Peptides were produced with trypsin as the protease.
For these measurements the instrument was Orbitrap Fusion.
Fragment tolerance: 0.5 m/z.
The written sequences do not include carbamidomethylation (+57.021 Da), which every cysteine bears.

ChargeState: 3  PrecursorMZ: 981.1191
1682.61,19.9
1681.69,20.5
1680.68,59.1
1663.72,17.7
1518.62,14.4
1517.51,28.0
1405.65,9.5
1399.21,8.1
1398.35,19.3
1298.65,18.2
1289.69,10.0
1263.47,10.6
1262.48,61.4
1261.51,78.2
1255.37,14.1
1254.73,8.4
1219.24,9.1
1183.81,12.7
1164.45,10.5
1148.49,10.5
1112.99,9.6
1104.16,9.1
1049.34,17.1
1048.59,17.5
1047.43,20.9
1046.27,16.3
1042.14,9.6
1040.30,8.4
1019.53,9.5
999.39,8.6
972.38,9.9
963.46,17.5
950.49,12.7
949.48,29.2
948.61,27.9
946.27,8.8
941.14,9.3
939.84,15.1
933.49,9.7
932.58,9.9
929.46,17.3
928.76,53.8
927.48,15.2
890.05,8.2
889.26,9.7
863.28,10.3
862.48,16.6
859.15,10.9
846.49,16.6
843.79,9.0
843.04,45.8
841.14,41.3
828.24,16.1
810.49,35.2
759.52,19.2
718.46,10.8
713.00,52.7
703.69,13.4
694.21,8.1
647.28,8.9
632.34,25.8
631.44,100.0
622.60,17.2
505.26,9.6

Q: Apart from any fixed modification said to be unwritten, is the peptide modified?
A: No, none to report.

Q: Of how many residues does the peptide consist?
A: Number of residues: 29.

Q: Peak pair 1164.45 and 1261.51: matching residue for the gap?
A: The spacing of 97.06 matches proline (P), whose residue mass is 97.05.

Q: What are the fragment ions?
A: 505.26 = y5; 631.44 = y14²⁺; 647.28 = y7; 713.00 = y15²⁺; 718.46 = y8; 759.52 = b14²⁺; 828.24 = b8-H2O; 841.14 = b15²⁺; 846.49 = b8; 862.48 = y10; 889.26 = b16²⁺; 948.61 = y19²⁺; 949.48 = y11; 950.49 = y11 iso1; 1046.27 = b10; 1148.49 = y23²⁺ or b22²⁺; 1164.45 = y13; 1183.81 = b23²⁺; 1219.24 = b24²⁺; 1254.73 = b25²⁺; 1261.51 = y14; 1262.48 = y14 iso1; 1398.35 = b28²⁺; 1517.51 = b14; 1518.62 = b14 iso1; 1680.68 = b15; 1681.69 = b15 iso1

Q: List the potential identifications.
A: VQSAMEAESLNEDLYPSQSGSAAAASEAK
Conf.: near certain
Other candidates: none found

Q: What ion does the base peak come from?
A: The ion y14²⁺ gives the peak at m/z 631.44; it corresponds to the last 14 residues (PSQSGSAAAASEAK), charge 2+.